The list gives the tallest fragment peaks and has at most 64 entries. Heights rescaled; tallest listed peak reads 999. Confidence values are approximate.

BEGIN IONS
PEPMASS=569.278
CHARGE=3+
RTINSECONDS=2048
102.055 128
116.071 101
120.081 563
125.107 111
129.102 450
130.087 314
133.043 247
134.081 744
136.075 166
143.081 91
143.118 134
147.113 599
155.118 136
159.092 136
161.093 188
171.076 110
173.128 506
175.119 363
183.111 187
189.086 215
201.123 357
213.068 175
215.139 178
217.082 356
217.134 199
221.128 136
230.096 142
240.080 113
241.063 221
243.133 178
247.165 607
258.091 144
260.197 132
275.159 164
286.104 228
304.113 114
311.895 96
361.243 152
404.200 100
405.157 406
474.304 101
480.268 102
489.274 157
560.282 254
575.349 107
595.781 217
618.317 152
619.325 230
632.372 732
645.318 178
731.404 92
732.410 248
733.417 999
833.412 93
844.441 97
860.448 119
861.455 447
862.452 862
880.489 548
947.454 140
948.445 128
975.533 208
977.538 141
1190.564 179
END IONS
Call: LSSEVGWNH(+57.02)YDTIK (confidence 0.65); LSSEVGWNHYD(+57.02)TIK (confidence 0.10)
Peak identities, assuming the first: 147.113 -> y1; 173.128 -> a2; 129.102 -> y1-H2O; 201.123 -> b2; 130.087 -> y1-NH3; 286.104 -> SSE-H2O internal; 595.781 -> y9++; 183.111 -> b2-H2O; 1190.564 -> y9; 645.318 -> y10++; 136.075 -> immonium Y; 361.243 -> y3; 947.454 -> y7; 159.092 -> immonium W; 260.197 -> y2; 102.055 -> immonium E; 304.113 -> SSE internal; 833.412 -> y6

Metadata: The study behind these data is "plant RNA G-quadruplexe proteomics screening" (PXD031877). Organism of origin: Arabidopsis thaliana. Experimental condition: material: 7-day-old seedling lysate. Enzyme used for proteolysis: trypsin. Measurements were performed with Q Exactive HF-X as the instrument.